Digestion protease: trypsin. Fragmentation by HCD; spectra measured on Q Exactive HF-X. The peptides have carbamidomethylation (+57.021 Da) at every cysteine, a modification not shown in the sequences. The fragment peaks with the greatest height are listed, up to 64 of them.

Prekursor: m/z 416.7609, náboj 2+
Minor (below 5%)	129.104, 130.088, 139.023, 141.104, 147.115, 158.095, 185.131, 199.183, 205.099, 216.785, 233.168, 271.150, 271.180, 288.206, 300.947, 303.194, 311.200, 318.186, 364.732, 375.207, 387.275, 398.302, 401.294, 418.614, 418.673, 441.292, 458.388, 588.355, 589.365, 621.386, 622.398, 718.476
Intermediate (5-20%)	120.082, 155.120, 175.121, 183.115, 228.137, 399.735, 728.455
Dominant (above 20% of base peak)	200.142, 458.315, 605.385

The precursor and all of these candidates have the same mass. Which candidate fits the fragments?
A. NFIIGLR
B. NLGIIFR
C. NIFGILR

NIFGILR, option C. Count of matched b and y ions: 4 for A, 4 for B and 8 for C.

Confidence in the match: 98%
Ion assignments: {"120.082": "imm F", "158.095": "y(1)-NH3", "175.121": "y(1)", "200.142": "a(2)", "205.099": "int(FG)", "228.137": "b(2)", "271.180": "y(2)-NH3", "288.206": "y(2)", "303.194": "y(5)++", "318.186": "int(IFG)", "375.207": "b(3)", "401.294": "y(3)", "441.292": "y(4)-NH3", "458.315": "y(4)", "588.355": "y(5)-NH3", "605.385": "y(5)", "718.476": "y(6)"}